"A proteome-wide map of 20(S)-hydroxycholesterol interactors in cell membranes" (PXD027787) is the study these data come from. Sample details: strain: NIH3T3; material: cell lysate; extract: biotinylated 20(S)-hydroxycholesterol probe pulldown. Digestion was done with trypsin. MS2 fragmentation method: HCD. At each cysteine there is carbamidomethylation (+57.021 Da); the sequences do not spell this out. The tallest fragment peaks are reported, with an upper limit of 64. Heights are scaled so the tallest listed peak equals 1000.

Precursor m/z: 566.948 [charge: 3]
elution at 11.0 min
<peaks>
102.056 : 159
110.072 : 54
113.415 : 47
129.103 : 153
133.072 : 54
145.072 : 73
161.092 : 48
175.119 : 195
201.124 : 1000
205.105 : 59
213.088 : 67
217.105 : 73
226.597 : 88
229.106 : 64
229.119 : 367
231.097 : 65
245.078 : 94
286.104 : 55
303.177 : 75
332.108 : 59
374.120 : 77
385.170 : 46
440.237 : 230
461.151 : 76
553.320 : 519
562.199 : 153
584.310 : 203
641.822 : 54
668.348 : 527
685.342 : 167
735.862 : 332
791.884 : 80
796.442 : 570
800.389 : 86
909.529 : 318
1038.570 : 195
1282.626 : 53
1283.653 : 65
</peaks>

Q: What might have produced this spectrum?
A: VETSDEEIKDLHQR
Assignment confidence: high, 99%
Alternative assignments: -

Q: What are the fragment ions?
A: 102.056: imm(E); 110.072: imm(H); 175.119: y1+; 201.124: a2+; 213.088: internal ET-H2O; 229.119: b2+; 231.097: internal ET; 245.078: internal DE; 303.177: y2+; 332.108: internal SDE; 374.120: internal DEE; 440.237: y3+; 461.151: internal SDEE; 553.320: y4+; 584.310: y9++; 641.822: y10++; 668.348: y5+; 685.342: y11++; 735.862: y12++; 796.442: y6+; 800.389: y13++; 909.529: y7+; 1038.570: y8+

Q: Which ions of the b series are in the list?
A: b2.